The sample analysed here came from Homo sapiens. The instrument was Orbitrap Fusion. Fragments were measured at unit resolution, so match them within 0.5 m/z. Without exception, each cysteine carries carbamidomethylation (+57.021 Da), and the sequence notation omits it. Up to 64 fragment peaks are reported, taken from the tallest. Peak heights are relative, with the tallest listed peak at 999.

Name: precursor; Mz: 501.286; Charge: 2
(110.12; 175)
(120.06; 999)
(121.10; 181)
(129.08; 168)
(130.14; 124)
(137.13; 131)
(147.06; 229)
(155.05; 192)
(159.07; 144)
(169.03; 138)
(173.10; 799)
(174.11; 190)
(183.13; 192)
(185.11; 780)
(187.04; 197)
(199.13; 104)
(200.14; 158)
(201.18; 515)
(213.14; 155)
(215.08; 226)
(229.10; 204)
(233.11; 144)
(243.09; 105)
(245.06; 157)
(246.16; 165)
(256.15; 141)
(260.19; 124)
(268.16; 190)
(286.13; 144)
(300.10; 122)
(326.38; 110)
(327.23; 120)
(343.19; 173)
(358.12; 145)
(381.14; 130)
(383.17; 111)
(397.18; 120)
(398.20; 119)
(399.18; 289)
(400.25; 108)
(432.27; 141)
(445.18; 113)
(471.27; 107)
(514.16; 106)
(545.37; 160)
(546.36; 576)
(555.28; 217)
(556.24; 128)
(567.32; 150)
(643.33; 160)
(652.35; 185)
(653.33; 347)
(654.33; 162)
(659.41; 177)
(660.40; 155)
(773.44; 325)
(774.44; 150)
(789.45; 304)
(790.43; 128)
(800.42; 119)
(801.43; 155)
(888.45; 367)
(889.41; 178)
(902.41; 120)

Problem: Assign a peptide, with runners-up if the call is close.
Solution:
  LDNIFLTR(+10.01) | 99%

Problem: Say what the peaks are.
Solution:
  120.06 imm. F
  185.11 y1
  201.18 a2
  229.10 b2
  268.16 y2-H2O
  286.13 y2
  343.19 b3
  399.18 y3
  400.25 y3+i
  546.36 y4
  659.41 y5
  773.44 y6
  774.44 y6+i
  800.42 b7-NH3
  888.45 y7
  889.41 y7+i

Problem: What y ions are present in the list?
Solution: y1, y2, y3, y4, y5, y6 and y7.

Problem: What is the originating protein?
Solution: Zinc phosphodiesterase ELAC protein 2 (ELAC2, Q9BQ52), residues 105 to 112.